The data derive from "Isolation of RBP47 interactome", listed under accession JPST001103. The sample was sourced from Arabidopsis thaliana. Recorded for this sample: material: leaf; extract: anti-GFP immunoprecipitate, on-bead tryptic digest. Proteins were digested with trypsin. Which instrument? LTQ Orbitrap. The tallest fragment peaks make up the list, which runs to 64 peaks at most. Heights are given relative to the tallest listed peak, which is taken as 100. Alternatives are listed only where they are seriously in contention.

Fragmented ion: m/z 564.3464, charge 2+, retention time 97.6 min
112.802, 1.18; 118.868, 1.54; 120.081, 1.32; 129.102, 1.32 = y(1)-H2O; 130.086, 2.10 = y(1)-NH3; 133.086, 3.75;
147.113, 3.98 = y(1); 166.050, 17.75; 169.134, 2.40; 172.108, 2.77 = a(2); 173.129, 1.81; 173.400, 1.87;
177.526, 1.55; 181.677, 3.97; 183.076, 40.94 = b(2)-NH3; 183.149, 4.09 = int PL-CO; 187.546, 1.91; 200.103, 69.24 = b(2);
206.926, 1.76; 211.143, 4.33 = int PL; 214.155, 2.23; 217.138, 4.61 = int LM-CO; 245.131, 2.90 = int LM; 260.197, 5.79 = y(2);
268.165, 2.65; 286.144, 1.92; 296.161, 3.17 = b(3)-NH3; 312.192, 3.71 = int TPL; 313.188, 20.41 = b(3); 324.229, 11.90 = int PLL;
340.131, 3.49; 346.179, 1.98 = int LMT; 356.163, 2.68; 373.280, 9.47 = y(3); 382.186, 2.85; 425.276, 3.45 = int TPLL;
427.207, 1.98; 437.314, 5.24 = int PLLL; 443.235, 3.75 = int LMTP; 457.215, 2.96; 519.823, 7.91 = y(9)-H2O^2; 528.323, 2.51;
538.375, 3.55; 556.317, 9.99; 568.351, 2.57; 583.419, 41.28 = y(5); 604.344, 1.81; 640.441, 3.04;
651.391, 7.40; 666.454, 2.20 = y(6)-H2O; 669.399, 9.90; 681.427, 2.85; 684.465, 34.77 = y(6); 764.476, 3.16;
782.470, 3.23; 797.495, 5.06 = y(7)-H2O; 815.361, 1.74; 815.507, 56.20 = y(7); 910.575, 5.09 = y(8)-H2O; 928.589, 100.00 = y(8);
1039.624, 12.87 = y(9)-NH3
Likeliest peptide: AQLMTPLLLK
ID confidence: 99%
Monoisotopic mass: 1126.6784 Da
Mass error: -0.1 ppm
Matched intensity: 81%
Cleavages seen: 7 of 9
Neutral mass: 1126.678 Da